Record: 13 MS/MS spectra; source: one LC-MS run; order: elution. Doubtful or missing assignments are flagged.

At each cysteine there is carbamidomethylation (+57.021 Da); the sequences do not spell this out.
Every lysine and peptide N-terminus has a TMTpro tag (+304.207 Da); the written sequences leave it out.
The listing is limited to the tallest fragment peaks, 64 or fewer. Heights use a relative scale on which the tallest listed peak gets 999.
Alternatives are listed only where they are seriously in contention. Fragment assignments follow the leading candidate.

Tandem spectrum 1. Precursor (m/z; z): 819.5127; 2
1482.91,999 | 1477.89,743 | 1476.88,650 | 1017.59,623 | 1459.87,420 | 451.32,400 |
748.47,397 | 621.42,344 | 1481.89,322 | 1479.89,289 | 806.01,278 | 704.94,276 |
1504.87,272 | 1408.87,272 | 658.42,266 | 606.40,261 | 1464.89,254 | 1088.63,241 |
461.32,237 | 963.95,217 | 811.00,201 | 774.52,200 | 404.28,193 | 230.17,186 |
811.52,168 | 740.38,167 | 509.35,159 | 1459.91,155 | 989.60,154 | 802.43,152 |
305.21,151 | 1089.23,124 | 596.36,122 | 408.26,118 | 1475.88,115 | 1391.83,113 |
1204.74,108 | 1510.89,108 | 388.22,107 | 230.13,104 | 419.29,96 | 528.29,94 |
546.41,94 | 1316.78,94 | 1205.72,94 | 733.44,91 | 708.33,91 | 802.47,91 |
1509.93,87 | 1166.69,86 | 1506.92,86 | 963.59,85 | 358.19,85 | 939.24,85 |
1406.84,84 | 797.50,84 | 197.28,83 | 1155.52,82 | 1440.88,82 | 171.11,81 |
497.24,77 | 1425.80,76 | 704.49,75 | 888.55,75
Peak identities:
451.32  y1
621.42  y3
963.59  y6
461.32  b1
774.52  b4
888.55  b5
1017.59  b6
1088.63  b7
733.44  y4-17
658.42  b3-17
546.41  a2
989.60  a6
811.00  prec-17^2+
305.21  cleaved tag
Likeliest peptide: RLTVNEAVK (prob. 99%)

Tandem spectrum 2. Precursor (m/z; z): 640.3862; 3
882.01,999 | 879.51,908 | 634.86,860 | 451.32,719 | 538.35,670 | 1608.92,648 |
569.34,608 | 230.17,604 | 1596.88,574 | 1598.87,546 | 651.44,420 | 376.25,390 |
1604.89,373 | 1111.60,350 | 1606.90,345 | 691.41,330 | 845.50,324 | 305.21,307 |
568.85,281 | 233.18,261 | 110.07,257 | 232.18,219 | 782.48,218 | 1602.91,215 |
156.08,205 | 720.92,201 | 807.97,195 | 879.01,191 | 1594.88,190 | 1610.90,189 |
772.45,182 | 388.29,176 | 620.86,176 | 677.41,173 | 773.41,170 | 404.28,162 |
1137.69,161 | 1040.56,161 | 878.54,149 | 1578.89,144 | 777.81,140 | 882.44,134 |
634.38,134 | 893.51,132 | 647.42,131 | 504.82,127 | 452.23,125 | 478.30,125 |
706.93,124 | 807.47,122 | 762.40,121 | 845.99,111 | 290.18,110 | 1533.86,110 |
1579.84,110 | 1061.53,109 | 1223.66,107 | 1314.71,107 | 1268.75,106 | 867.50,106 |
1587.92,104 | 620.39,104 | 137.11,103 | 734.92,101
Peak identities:
451.32  y1
538.35  y2
651.44  y3
782.48  y4
1040.56  y6
1111.60  y7
772.45  y8^2+
376.25  b1
504.82  b4^2+
1137.69  b5
569.34  b5^2+
634.86  b6^2+
691.41  b7^2+
734.92  b8^2+
893.51  y5-18
634.38  prec-18^3+
305.21  cleaved tag
Likeliest peptide: AKAEEMLSK (prob. 99%)

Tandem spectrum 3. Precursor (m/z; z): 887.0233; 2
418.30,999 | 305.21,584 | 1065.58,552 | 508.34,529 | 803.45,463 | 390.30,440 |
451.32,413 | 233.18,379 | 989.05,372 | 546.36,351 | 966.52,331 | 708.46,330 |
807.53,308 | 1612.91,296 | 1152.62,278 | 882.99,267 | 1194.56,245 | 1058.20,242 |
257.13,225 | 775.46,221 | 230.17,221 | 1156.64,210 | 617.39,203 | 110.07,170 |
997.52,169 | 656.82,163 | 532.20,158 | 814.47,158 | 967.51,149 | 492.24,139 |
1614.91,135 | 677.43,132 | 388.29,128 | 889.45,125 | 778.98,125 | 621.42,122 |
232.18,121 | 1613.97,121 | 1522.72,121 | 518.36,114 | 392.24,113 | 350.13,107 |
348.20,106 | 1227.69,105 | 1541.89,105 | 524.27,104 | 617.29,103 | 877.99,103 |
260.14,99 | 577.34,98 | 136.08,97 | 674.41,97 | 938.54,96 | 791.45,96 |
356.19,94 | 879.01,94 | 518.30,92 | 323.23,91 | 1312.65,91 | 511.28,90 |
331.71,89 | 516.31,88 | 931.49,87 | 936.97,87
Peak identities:
451.32  y1
508.34  y2
621.42  y3
708.46  y4
807.53  y5
1156.64  y8
1227.69  y9
418.30  b1
546.36  b2
617.39  b3
674.41  b4
803.45  b5
966.52  b6
1065.58  b7
1152.62  b8
390.30  a1
518.36  a2
775.46  a5
350.13  GEY internal
136.08  imm. Y
305.21  cleaved tag
Likeliest peptide: LQAGEYVSLGK (prob. 99%)

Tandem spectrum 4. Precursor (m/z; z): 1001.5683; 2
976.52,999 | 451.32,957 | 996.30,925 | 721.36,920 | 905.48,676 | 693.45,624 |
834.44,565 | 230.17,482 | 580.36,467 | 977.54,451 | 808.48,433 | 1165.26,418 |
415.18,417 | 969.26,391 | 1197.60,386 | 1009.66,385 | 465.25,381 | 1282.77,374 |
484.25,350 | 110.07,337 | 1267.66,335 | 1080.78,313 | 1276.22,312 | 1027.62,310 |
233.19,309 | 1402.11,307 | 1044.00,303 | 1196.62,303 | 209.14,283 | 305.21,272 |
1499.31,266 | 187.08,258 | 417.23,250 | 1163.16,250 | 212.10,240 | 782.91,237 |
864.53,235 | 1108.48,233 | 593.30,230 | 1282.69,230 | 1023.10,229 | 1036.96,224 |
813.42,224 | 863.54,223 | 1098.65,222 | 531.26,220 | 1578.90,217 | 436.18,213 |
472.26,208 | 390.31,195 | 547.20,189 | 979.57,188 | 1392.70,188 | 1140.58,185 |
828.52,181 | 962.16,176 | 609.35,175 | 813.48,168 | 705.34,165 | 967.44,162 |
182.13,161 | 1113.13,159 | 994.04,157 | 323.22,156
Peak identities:
451.32  y1
580.36  y2
693.45  y3
863.54  y5
465.25  b1
593.30  b2
721.36  b3
834.44  b4
905.48  b5
976.52  b6
1196.62  b8
305.21  cleaved tag
Likeliest peptide: CQQLAAYGILEK (prob. 99%)

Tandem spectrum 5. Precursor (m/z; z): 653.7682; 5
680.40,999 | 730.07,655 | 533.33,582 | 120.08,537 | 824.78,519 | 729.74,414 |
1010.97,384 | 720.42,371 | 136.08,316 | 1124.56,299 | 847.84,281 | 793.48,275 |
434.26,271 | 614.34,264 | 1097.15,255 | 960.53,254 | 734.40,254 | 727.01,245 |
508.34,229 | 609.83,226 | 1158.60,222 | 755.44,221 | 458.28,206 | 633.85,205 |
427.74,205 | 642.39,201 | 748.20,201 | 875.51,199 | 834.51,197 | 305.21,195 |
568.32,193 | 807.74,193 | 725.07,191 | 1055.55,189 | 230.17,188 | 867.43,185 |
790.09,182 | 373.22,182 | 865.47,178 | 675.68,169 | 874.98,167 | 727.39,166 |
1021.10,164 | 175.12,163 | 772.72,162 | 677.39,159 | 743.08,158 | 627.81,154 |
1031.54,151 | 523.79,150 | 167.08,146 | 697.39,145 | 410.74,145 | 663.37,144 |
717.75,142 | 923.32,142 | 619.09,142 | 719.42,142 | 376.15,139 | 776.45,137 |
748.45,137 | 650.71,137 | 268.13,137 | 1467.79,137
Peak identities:
508.34  y2
720.42  y4
748.45  y8^2+
960.53  y12^2+
697.39  y14^3+
729.74  y15^3+
824.78  y18^3+
434.26  b1
533.33  b2
680.40  b3
793.48  b4
776.45  EVKD internal
120.08  imm. F
305.21  cleaved tag
730.07  y15^3+ M+1
Likeliest peptide: EVFLPSTPGLGMHVEVKDPDGK (prob. 90%)

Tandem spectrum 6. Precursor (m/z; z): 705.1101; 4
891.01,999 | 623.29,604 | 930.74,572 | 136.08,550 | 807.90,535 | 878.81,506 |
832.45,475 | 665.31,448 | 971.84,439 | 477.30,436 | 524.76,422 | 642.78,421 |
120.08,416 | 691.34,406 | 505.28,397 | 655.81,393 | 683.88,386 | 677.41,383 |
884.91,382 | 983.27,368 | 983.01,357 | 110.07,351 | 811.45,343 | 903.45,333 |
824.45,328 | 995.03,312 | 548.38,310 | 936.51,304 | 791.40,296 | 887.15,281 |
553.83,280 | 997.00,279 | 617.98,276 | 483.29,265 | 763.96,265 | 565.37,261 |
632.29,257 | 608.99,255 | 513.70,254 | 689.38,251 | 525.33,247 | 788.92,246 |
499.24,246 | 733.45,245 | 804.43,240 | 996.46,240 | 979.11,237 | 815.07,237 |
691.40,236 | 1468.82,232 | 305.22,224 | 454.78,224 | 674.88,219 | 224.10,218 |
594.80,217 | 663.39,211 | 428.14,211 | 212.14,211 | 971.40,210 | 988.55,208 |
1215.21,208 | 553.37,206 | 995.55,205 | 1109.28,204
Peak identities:
884.91  y12^2+
565.37  b2
936.51  b5
110.07  imm. H
120.08  imm. F
305.22  cleaved tag
Likeliest peptide: FIQENIFGICPHM(+15.99)TEDNK (prob. 60%)

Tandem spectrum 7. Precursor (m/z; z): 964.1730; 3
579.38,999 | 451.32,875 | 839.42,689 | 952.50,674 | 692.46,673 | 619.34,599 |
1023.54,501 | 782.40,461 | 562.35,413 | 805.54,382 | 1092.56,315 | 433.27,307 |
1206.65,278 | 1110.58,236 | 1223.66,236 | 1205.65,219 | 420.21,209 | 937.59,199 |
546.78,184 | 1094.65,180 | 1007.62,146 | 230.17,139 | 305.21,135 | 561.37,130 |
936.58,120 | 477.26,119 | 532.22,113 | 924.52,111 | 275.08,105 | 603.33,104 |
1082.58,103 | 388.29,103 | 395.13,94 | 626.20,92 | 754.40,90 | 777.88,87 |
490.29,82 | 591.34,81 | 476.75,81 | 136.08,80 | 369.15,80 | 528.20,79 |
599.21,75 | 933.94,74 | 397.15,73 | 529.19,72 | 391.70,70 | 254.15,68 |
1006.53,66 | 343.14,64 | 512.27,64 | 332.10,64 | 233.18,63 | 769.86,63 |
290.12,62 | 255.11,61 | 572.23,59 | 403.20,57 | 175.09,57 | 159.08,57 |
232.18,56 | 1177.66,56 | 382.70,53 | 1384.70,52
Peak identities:
451.32  y1
579.38  y2
692.46  y3
805.54  y4
936.58  y5
1007.62  y6
1094.65  y7
433.27  b1
490.29  b2
619.34  b3
782.40  b4
839.42  b5
952.50  b6
1023.54  b7
1110.58  b8
1223.66  b9
561.37  y2-18
562.35  y2-17
1092.56  b8-18
1205.65  b9-18
591.34  a3
754.40  a4
1082.58  a8
159.08  AS internal
275.08  CN internal
290.12  SAM internal
332.10  CNG internal
403.20  SAML internal
136.08  imm. Y
305.21  cleaved tag
1206.65  b9-18 M+1
Likeliest peptide: QGEYGLASICNGGGGASAMLIQK (prob. 99%)

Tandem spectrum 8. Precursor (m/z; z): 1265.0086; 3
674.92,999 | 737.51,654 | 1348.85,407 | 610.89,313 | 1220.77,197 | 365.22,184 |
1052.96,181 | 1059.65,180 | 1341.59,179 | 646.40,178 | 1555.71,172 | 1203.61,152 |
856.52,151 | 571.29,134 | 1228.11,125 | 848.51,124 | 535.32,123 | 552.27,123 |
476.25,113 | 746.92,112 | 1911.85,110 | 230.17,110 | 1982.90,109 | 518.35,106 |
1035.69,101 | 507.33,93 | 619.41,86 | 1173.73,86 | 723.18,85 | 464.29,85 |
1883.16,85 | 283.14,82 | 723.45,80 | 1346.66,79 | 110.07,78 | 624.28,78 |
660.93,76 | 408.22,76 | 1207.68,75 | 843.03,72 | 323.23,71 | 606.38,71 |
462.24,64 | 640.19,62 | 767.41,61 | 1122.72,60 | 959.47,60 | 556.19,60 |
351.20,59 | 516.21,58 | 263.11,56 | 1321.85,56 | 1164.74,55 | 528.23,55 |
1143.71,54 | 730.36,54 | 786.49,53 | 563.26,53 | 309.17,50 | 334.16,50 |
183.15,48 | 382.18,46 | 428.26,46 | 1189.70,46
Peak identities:
1341.59  y12
1555.71  y14
737.51  b1
1220.77  b6
610.89  b6^2+
1348.85  b7
674.92  b7^2+
723.45  b8^2+
1883.16  b13
563.26  y5-17
848.51  b11-17^2+
283.14  QPG internal
365.22  PGPI internal
464.29  PGPIV internal
535.32  PGPIVA internal
Likeliest peptide: KPSLSVQPGPIVAPEETLTLQCGSDAGYNR (prob. 60%)

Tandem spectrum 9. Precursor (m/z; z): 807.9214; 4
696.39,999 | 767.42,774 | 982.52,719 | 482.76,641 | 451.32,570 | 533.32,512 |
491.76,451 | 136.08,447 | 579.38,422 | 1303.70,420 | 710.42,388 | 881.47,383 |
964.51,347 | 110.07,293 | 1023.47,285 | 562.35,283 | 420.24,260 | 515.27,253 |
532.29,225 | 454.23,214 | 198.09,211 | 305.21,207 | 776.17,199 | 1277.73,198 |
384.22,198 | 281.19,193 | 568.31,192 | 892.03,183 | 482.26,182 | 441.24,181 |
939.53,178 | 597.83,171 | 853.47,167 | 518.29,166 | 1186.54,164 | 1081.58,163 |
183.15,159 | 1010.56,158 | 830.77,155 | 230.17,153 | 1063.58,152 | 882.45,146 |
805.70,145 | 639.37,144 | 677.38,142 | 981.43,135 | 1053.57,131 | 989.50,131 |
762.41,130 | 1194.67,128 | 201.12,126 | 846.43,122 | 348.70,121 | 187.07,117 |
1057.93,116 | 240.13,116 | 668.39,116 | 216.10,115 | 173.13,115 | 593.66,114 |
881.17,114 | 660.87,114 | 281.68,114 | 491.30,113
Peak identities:
451.32  y1
579.38  y2
420.24  b1
533.32  b2
696.39  b3
767.42  b4
881.47  b5
982.52  b6
1081.58  b7
1194.67  b8
562.35  y2-17
281.68  y2-17^2+
964.51  b6-18
1063.58  b7-18
668.39  a3
853.47  a5
173.13  TV-28 internal
187.07  AD internal
198.09  NT-18 internal
201.12  TV internal
216.10  NT internal
454.23  PGIAD internal
136.08  imm. Y
305.21  cleaved tag
Likeliest peptide: DLYANTVLSGGSTM(+15.99)YPGIADRM(+15.99)QK (prob. 80%); alternatively DLYANTVLSGGSTM(+15.99)YP(+15.99)GIADRMQK (prob. 10%)

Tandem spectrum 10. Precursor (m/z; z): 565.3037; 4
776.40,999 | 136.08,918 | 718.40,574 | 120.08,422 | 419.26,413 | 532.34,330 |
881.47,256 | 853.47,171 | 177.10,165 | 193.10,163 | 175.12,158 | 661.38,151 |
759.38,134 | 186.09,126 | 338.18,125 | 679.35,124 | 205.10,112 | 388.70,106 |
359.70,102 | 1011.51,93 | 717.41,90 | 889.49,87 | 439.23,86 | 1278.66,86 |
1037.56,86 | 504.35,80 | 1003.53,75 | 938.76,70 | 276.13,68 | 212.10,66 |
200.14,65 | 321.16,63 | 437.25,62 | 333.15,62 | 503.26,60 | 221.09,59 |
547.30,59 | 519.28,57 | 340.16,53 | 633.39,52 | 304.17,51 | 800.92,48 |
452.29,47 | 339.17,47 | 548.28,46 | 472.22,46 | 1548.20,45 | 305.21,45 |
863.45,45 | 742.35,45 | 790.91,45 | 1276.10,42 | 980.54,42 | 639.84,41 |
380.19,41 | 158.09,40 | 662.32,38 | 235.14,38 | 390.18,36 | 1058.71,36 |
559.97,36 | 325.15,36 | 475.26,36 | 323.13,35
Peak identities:
175.12  y1
338.18  y2
437.25  y3
679.35  y5
776.40  y6
388.70  y6^2+
889.49  y7
1003.53  y8
1278.66  y11
419.26  b1
532.34  b2
661.38  b3
718.40  b4
881.47  b5
980.54  b6
1037.56  b7
158.09  y1-17
321.16  y2-17
547.30  y4-18
548.28  y4-17
662.32  y5-17
759.38  y6-17
380.19  y6-17^2+
863.45  b5-18
504.35  a2
633.39  a3
853.47  a5
177.10  GF-28 internal
186.09  AN internal
193.10  GY-28 internal
205.10  GF internal
212.10  PN internal
221.09  GY internal
276.13  GFA internal
304.17  VGF internal
333.15  FAN internal
340.16  PNQ internal
390.18  GFAN internal
439.23  NLPN internal
120.08  imm. F
136.08  imm. Y
305.21  cleaved tag
Likeliest peptide: NLEGYVGFANLPNQVYR (prob. 99%)

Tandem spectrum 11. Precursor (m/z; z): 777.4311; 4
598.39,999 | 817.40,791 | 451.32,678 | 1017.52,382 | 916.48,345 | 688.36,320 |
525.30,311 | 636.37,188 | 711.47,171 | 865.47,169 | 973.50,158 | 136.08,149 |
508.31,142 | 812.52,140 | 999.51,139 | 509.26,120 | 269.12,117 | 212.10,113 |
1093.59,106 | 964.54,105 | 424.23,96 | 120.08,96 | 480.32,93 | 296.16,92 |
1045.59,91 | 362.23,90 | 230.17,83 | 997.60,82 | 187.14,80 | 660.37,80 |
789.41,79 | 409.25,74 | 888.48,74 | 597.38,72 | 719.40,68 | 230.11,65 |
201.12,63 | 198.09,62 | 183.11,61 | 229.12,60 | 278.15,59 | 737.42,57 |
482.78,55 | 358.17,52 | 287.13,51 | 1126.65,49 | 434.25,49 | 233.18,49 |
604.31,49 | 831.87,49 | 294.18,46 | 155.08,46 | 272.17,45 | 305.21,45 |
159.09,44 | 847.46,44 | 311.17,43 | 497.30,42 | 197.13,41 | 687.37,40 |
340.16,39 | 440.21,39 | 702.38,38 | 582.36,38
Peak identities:
451.32  y1
598.39  y2
711.47  y3
812.52  y4
997.60  y7
1126.65  y8
1045.59  y17^2+
362.23  b1
525.30  b2
688.36  b3
817.40  b4
916.48  b5
1017.52  b6
719.40  y11-17^2+
999.51  b6-18
497.30  a2
660.37  a3
789.41  a4
888.48  a5
183.11  VT-18 internal
201.12  VT internal
212.10  QT-18 internal
229.12  EV internal
230.11  QT internal
278.15  TPP-18 internal
287.13  GGAT internal
296.16  TPP internal
340.16  QTQ-18 internal
358.17  QTQ internal
409.25  PPTL internal
508.31  PPTLV internal
636.37  PPTLVQ internal
120.08  imm. F
136.08  imm. Y
305.21  cleaved tag
Likeliest peptide: GYYEVTPPTLVQTQVEGGATLFK (prob. 99%)

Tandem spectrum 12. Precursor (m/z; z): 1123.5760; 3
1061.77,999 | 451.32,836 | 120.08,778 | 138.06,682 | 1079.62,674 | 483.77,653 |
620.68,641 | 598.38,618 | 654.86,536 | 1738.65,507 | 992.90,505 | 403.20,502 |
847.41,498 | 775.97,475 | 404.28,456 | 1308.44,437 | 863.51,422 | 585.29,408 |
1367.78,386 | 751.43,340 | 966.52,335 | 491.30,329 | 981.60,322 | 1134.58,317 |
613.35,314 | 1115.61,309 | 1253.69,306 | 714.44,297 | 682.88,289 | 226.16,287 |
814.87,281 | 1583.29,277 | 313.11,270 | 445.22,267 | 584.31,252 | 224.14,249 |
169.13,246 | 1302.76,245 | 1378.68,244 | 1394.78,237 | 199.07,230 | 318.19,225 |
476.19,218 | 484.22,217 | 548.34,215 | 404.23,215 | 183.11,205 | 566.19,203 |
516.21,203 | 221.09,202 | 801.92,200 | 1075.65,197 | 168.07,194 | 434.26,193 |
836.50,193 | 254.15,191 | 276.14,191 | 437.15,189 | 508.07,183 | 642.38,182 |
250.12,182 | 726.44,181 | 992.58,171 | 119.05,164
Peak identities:
451.32  y1
598.38  y2
726.44  y3
404.28  b1
751.43  b4
992.58  b6
1079.62  b7
1394.78  b10
966.52  y5-17
483.77  y5-17^2+
403.20  SPAF internal
437.15  FCE internal
476.19  PAFC internal
566.19  FCEE internal
120.08  imm. F
Likeliest peptide: VSM(+15.99)ILQSPAFCEELESMIQEQFK (prob. 90%)

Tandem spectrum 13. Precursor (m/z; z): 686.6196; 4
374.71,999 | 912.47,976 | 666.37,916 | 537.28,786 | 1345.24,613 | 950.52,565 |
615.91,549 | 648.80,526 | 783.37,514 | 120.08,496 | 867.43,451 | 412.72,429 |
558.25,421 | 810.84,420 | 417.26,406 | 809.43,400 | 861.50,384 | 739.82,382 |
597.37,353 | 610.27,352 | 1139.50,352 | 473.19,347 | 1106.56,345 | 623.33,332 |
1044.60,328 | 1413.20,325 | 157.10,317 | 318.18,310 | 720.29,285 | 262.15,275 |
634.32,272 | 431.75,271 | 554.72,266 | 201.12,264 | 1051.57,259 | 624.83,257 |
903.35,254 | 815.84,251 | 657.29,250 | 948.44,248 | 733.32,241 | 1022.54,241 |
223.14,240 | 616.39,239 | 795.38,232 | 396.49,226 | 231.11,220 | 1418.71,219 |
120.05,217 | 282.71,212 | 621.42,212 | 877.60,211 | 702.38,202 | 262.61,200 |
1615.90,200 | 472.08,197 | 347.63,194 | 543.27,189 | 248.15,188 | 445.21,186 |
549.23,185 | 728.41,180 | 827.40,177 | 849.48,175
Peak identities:
412.72  y4^2+
861.50  b5
Likeliest peptide: SLQDIIAILGM(+15.99)DELSEEDK (prob. 60%)

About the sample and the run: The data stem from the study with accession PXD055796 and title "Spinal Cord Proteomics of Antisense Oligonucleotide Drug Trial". This one is from Homo sapiens. The sample: run type: fraction series; material: spinal cord tissue; extract: high-pH reversed-phase peptide fraction; fraction: 05. The digesting enzyme was trypsin. These are HCD spectra acquired on Orbitrap Astral.